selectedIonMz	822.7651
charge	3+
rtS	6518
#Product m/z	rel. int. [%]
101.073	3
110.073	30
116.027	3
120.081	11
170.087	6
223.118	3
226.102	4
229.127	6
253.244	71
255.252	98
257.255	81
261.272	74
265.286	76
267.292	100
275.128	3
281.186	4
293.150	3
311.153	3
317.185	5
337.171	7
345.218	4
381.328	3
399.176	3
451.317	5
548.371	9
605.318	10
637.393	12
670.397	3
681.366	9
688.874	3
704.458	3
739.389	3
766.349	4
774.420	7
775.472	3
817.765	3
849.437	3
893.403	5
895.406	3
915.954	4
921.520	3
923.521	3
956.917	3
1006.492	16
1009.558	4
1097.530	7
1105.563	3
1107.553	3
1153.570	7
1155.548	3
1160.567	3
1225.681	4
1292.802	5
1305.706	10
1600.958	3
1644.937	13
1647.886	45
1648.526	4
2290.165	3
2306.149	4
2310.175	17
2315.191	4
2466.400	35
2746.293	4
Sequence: [+304.2071]-GDQC[+57.0215]QLVGPAQSFHWK[+304.2071]
Confidence: strong
Next best: nothing close
Modified residues: a TMTpro tag on the N-terminus, carbamidomethylation on C4 and a TMTpro tag on K16 | Calculated mass: 2465.2771 Da | Matched intensity: 12% | Bonds covered: 7 of 15 | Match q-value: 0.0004 | Protein match: Plectin (LOC113834516, A0A8C2MMF7) | Protein positions: 970-985 | Protein's organism: Cricetulus griseus | Neutral mass: 2465.273 Da | Residues the ladder does not order: G1-Q3, C4-Q5, G8-S12, F13-H14
Annotation: y1 at 451.317 | y2 at 637.393 | y4 at 921.520 | y9²⁺ at 681.366 | b3 at 605.318 | b5 at 893.403 | b6 at 1006.492 | b7 at 1105.563 | H immonium at 110.073 | F immonium at 120.081

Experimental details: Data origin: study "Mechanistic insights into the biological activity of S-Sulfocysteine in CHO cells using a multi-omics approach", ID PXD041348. Source species: Cricetulus griseus. Cleavage enzyme: trypsin. Measurements were performed with timsTOF Pro as the instrument.